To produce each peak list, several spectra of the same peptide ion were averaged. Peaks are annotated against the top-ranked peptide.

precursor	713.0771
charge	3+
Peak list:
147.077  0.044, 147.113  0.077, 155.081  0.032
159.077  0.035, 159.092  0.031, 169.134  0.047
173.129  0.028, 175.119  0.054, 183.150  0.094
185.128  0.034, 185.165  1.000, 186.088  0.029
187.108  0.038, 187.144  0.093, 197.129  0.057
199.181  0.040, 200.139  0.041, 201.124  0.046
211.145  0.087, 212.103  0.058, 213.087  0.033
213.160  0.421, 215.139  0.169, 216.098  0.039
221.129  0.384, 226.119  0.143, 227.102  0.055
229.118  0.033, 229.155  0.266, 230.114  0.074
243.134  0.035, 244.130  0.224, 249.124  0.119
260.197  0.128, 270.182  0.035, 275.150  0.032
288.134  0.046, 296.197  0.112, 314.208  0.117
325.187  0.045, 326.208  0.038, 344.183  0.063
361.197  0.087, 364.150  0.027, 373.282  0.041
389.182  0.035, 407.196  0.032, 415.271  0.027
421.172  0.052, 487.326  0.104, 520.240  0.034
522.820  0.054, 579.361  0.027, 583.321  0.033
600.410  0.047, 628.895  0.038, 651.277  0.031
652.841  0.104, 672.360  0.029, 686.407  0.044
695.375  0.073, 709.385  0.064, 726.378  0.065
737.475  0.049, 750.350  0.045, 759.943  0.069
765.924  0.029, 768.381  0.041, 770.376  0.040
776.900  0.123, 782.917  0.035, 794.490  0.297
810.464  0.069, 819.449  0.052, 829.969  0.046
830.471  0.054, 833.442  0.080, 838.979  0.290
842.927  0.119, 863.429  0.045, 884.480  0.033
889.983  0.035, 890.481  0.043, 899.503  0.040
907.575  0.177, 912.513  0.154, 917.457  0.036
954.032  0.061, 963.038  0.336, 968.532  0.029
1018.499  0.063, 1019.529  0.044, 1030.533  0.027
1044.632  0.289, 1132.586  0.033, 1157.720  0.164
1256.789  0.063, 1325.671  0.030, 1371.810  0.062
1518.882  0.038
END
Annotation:
147.113: y1
260.197: y2
373.282: y3
187.144: y3(2+)
487.326: y4
600.410: y5
737.475: y6
794.490: y7
907.575: y8
1044.632: y9
522.820: y9(2+)
1157.720: y10
579.361: y10(2+)
1256.789: y11
628.895: y11(2+)
1371.810: y12
686.407: y12(2+)
1518.882: y13
759.943: y13(2+)
810.464: y14(2+)
838.979: y15(2+)
912.513: y16(2+)
963.038: y17(2+)
213.160: b2
314.208: b3
829.969: y15-H2O(2+)
830.471: y15-NH3(2+)
954.032: y17-H2O(2+)
296.197: b3-H2O
863.429: b8-H2O
185.165: a2
159.077: int GT
197.129: int IT-H2O
215.139: int IT
221.129: int TF-CO
249.124: int TF
364.150: int TFD
407.196: int TFGT
421.172: int GTFD
Likeliest peptide: VITFGTFDVLHIGHINILK (prob. 99%)
PTMs: none; Molecular formula: C102H161N25O25; Cleavages seen: 17 of 18

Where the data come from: organism=Escherichia coli. For these spectra the fragmentation method was HCD.